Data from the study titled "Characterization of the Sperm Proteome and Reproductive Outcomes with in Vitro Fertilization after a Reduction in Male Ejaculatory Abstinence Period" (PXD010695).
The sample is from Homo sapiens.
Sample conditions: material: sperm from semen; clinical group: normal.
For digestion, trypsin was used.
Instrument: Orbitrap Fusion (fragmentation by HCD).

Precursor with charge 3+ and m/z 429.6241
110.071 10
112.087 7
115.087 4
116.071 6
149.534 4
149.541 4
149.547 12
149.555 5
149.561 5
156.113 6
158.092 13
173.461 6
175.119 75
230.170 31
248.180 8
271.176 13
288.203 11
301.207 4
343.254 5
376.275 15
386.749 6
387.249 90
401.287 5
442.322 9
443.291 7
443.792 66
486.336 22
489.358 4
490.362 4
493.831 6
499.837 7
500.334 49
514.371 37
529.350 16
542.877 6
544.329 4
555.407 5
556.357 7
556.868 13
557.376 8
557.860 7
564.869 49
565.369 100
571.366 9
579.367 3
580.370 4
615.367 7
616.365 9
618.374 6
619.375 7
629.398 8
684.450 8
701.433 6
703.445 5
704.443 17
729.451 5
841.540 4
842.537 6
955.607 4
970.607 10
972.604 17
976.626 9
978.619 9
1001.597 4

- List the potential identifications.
  [+229.1629]-AK[+229.1629]DLILR
P(correct): 99%
Competing matches: nothing close

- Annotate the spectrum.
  [(112.09, "imm R-NH3"), (158.09, "y1-NH3"), (175.12, "y1"), (230.17, "cleaved tag"), (271.18, "y2-NH3"), (288.20, "y2"), (301.21, "b1"), (387.25, "b3^2"), (401.29, "y3"), (443.79, "b4^2"), (493.83, "y6^2"), (500.33, "b5^2"), (514.37, "y4"), (629.40, "y5")]

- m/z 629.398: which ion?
  At m/z 629.398: y5, corresponding to the last 5 residues (DLILR), charge 1+.

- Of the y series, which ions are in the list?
  y1, y2, y3, y4, y5 and y6.

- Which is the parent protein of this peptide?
  Serine/threonine-protein kinase 38 (STK38, Q15208), residues 353 to 359 (other genes whose proteins hold it: 1).